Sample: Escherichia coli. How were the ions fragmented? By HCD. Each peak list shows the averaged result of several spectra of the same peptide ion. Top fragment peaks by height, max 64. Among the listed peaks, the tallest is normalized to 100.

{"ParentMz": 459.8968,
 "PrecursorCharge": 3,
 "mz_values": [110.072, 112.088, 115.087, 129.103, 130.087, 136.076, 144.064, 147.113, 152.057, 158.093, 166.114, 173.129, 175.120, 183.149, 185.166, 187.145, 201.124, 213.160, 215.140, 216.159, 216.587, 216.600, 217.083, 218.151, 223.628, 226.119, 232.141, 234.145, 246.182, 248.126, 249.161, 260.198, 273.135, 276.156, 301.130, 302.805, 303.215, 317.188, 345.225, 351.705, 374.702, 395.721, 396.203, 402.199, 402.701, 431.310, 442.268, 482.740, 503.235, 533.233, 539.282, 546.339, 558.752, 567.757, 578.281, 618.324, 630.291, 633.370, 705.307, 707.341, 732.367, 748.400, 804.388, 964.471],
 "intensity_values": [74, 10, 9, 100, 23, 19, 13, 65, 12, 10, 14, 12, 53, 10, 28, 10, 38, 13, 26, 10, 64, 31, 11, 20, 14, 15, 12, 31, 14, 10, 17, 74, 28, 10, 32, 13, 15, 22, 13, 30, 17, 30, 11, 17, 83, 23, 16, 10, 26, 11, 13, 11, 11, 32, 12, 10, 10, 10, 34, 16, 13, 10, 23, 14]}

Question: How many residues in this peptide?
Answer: The peptide is 11 residues long.

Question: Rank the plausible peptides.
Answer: HYLTDDSDKRK
Reliability: 0.99
Also possible: none close

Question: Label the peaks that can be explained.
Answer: 110.072 [imm. H], 112.088 [imm. R-NH3], 129.103 [y1-H2O+], 130.087 [y1-NH3+], 136.076 [imm. Y], 147.113 [y1+], 216.159 [y3++], 273.135 [a2+], 301.130 [b2+], 303.215 [y2+], 317.188 [y5++], 374.702 [y6++], 396.203 [b3-H2O+], 431.310 [y3+], 482.740 [y8++], 539.282 [y9++], 546.339 [y4+], 630.291 [b5+], 633.370 [y5+], 748.400 [y6+], 964.471 [y8+]

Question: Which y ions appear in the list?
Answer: y1, y2, y3, y4, y5, y6, y8 and y9.